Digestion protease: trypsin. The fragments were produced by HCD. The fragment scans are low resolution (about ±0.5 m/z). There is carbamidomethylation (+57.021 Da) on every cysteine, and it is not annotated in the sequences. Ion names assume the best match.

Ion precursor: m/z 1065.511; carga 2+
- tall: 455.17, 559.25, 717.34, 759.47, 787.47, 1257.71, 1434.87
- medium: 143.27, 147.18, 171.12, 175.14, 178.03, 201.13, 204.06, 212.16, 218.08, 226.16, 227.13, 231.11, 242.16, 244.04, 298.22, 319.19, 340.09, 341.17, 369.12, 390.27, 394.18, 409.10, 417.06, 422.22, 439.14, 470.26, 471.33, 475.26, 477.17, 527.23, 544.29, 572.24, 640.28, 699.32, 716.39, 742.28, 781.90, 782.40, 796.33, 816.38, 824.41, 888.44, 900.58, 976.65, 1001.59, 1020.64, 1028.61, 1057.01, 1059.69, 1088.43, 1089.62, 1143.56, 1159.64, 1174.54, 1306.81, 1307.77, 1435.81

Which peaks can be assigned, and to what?
147.18 → y1
340.09 → b3
422.22 → y3
455.17 → b4
559.25 → y4
781.90 → y14(2+)
796.33 → a8
824.41 → b8
888.44 → y7
1001.59 → y8
1088.43 → y9
1159.64 → y10
1306.81 → y11
1307.77 → y11 isotope
1434.87 → y13
1435.81 → y13 isotope

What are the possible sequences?
1) [Gln->pyro-Glu]-QLDDLKGAFASLSELHCDK: secure

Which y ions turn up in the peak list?
y1, y3, y4, y7, y8, y9, y10, y11, y13 and y14.

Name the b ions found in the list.
b3, b4 and b8.

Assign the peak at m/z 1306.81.
It is y11 at m/z 1306.81: the last 11 residues (FASLSELHCDK), charge 1+.